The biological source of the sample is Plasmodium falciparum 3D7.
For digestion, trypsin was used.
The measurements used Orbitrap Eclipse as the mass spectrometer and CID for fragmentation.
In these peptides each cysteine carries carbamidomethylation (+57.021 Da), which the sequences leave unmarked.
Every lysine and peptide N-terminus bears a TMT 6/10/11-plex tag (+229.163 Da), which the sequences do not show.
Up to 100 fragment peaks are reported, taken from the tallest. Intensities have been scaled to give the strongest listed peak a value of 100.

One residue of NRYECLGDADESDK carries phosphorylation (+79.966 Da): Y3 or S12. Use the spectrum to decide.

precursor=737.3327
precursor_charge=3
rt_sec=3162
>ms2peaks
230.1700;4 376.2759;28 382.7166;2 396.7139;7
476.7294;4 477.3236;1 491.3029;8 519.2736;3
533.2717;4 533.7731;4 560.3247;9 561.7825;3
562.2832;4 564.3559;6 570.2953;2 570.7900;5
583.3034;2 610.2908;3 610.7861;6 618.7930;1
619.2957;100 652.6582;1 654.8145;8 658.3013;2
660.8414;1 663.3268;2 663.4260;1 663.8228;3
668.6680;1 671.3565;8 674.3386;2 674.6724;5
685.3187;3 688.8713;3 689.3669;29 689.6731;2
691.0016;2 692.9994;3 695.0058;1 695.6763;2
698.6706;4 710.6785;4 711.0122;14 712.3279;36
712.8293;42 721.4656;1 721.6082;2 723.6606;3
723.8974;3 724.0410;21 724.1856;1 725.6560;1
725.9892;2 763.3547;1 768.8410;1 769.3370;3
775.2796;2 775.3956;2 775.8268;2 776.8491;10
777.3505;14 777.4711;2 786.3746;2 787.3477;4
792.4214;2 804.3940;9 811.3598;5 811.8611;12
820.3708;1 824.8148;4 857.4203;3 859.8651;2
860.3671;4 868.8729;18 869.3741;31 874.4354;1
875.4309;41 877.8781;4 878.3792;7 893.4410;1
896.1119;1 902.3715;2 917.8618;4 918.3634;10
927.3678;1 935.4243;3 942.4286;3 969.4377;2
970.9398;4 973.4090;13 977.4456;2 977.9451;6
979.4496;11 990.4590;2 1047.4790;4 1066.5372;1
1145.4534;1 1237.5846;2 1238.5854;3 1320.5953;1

The site is S12: NRYECLGDADES(ph)DK. What is seen for b8 2+ at 619.2957, b10 2+ at 712.3279 and y6 at 973.4090 fits S12 and does not fit Y3.

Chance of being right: 0.99
Assignments:
mz,ion
230.1700,whole tag
376.2759,y1
396.7139,b4 2+
476.7294,b5 2+
491.3029,y2
533.2717,b6 2+
533.7731,b6 2+ 13C
560.3247,y3-H3PO4
561.7825,b7 2+
562.2832,b7 2+ 13C
610.2908,b8-H2O 2+
610.7861,b8-NH3 2+
619.2957,b8 2+
654.8145,b9 2+
658.3013,y3
689.3669,y4-H3PO4
712.3279,b10 2+
712.8293,b10 2+ 13C
769.3370,y4-H2O
775.3956,b4-NH3
776.8491,b11 2+
777.3505,b11 2+ 13C
787.3477,y4
792.4214,b4
804.3940,y5-H3PO4
811.3598,b12-H3PO4 2+
868.8729,b13-H3PO4 2+
869.3741,b13-H3PO4 2+ 13C
875.4309,y6-H3PO4
902.3715,y5
917.8618,b13 2+
918.3634,b13 2+ 13C
935.4243,b5-NH3
973.4090,y6
990.4590,y7-H3PO4
1047.4790,y8-H3PO4
1145.4534,y8
1237.5846,b8
1238.5854,b8 13C
1320.5953,y10-H3PO4